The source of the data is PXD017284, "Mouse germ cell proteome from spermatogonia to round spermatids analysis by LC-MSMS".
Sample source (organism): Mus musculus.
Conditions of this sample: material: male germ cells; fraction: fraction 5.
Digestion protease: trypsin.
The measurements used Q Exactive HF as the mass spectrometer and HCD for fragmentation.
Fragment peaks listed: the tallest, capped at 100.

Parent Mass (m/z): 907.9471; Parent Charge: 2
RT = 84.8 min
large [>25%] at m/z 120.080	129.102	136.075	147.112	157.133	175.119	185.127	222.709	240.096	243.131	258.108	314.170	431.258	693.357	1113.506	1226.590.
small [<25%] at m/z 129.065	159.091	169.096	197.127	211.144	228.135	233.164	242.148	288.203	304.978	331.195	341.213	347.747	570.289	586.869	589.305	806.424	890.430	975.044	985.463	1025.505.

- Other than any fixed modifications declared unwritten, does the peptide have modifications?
  No, there is none to report.

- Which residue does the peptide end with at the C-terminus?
  K, lysine.

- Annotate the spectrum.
  imm(F) 120.080, y1-H2O 129.102, imm(Y) 136.075, y1 147.112, a2 157.133, b2 185.127, int(NL) 228.135, int(EQ-H2O) 240.096, int(LQ) 242.148, int(LE) 243.131, int(EQ) 258.108, b3 314.170, y4 431.258, b5 589.305, y6 693.357, y8 985.463, y9 1113.506, y10 1226.590

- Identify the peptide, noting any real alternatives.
  * ALEQFLQEYFDGNLK [near certain]